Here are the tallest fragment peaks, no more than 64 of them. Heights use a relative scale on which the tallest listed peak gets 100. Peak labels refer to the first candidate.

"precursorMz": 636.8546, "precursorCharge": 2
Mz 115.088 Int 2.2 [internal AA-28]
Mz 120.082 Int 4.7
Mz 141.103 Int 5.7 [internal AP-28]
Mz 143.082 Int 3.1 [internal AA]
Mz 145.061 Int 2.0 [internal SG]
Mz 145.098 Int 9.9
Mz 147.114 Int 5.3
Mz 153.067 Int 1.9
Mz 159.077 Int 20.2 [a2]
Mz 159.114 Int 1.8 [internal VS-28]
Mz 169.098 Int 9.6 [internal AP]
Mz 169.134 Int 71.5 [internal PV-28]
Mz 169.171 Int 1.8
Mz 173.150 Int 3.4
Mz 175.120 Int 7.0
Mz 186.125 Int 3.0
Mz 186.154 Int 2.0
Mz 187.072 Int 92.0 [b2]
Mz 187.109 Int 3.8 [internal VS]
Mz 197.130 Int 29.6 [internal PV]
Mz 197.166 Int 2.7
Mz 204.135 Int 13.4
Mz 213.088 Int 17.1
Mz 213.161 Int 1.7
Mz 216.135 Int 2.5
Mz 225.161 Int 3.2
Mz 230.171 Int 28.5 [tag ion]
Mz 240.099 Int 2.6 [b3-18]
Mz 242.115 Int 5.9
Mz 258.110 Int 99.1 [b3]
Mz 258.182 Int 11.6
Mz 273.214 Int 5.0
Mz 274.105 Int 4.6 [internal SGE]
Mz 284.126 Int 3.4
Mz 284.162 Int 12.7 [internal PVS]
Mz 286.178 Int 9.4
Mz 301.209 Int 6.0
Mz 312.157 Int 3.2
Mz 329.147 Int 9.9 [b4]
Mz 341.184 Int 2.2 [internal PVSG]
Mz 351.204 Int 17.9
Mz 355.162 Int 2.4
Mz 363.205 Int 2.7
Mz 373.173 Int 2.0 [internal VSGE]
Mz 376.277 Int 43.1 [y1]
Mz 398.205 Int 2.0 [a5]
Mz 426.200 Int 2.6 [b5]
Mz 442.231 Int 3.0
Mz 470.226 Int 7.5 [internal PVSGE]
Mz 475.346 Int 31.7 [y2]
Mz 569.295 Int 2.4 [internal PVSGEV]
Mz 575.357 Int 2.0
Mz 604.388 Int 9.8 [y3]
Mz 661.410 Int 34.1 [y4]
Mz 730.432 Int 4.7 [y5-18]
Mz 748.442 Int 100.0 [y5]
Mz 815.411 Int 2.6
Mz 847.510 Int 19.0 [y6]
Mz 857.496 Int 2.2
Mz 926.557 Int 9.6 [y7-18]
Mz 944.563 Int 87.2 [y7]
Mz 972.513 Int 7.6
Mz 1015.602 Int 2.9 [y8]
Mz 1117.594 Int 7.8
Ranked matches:
1. DAAAPVSGEVK(+229.16) - 99%
Modifications: a TMT 6/10/11-plex tag on K11; Monoisotopic mass: 1271.6924 Da; Precursor mass error: +1.7 ppm; Explained intensity: 82%; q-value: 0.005; Organism: Cupriavidus necator; Order not fixed by the main ion series: D1-A2

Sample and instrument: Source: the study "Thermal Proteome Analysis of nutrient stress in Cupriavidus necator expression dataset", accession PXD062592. Sample source (organism): Cupriavidus necator H16. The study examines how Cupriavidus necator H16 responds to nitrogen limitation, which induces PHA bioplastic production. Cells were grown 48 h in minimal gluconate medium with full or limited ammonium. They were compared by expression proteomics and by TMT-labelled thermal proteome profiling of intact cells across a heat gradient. Sample conditions: strain: H16; material: cells. The proteins had been digested by trypsin. MS/MS acquired on Q Exactive. These are deconvoluted peaks, so an ion of higher charge, the precursor included, can appear at its 1+ m/z.